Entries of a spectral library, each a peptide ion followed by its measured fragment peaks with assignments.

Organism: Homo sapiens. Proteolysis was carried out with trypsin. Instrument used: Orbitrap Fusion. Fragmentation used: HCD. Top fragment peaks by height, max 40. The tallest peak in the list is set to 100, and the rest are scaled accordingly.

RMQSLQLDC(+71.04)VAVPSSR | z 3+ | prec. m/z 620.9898
129.103 16
136.076 12
147.059 14
147.113 7
149.075 9
159.092 9
173.129 8
175.120 15 y1
223.623 8 y4++
260.108 9 int(MQ)
322.189 13
429.209 9 y4-NH3
446.238 73 y4
503.244 11 b4
523.286 17
528.335 8
534.232 15
545.308 27 y5
602.344 9
605.268 24
616.341 100 y6
637.339 12
701.371 18
704.339 21
715.414 23 y7
716.408 10
717.435 8
744.386 42 b6
757.397 15
757.912 13
801.429 66
856.465 12
856.945 9
857.460 23
889.460 18 y8
927.571 18
972.496 41 b8
1004.490 12 y9
1041.519 31
1146.546 12 b9
Confidence in the match: 0.90